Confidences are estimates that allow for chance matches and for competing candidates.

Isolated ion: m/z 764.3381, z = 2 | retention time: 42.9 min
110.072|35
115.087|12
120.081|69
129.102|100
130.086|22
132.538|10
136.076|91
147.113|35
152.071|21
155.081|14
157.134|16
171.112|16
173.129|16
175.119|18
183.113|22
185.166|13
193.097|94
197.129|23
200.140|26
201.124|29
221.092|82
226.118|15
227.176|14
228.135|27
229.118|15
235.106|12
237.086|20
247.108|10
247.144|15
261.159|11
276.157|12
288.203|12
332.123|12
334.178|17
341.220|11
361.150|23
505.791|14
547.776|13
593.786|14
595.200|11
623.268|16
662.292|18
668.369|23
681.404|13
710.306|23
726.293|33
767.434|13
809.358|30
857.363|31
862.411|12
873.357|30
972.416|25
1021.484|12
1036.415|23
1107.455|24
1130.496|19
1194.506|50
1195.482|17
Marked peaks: {"Imm-F": 120.081, "y1-H2O": 129.102, "y1-NH3": 130.086, "Imm-Y": 136.076, "y1": 147.113, "internal-LS-CO": 173.129, "internal-LS-H2O": 183.113, "a2": 193.097, "internal-LS": 201.124, "b2": 221.092, "internal-AY": 235.106, "y2": 276.157, "b3": 334.178, "y6": 726.293, "y7": 873.357, "y8": 1036.415, "y9": 1107.455, "y10-CH4SO": 1130.496, "y10": 1194.506}
Ranked matches: {"GYLSAYFSTDM(ox)EK": "firm, 99%"}
Mods: oxidation on M11
Chemical formula: C68H98N14O24S
Monoisotopic mass: 1526.6599 Da
Precursor error: +1.1 ppm
Backbone bonds with an ion: 8 of 12
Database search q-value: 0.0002
Neutral mass: 1526.662 Da
Order not shown by the fragments: G1-Y2, S8-M11

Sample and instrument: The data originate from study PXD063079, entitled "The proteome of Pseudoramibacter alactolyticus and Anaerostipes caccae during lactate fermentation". Species listed for the study: Anaerostipes caccae and Pseudoramibacter alactolyticus. Sample conditions: material: cells; time: mid-exponential phase. enzyme=trypsin. Spectra from Q Exactive, fragmentation method HCD.